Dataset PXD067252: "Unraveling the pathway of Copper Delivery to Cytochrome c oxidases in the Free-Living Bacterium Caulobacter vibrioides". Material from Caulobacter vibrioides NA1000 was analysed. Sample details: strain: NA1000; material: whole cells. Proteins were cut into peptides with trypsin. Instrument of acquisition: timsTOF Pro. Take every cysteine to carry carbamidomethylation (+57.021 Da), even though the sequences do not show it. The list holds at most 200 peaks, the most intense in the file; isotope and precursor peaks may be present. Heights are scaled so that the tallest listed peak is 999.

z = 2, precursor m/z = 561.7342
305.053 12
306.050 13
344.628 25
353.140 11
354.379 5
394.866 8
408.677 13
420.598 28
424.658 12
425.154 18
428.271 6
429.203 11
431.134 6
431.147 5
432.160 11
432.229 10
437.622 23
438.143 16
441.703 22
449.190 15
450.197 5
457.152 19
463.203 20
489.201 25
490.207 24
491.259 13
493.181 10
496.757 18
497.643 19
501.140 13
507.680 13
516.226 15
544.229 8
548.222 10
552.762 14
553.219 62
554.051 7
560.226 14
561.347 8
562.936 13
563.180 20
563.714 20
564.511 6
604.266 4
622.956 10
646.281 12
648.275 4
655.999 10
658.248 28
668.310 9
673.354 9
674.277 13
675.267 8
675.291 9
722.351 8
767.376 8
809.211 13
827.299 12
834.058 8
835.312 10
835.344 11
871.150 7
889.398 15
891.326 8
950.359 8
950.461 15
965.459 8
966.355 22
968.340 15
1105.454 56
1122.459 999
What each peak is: b(3)-NH3 431.147, y(4)-NH3 432.160, y(4) 449.190, y(4) isotope 450.197, precursor-NH3^2 553.219, a(5) 646.281, y(6)-NH3 658.248, b(5) 674.277, y(6) 675.291, y(7) 835.312, b(7) 891.326, y(8) 966.355, precursor 1122.459
Proposed sequence: RMCPECGGR, probability 90%
Modified residues: only the fixed ones
Calculated mass: 1121.4529 Da
Intensity explained: 60%
Protein: Transcriptional repressor NrdR (nrdR, B8H533)
Position in protein: 29-37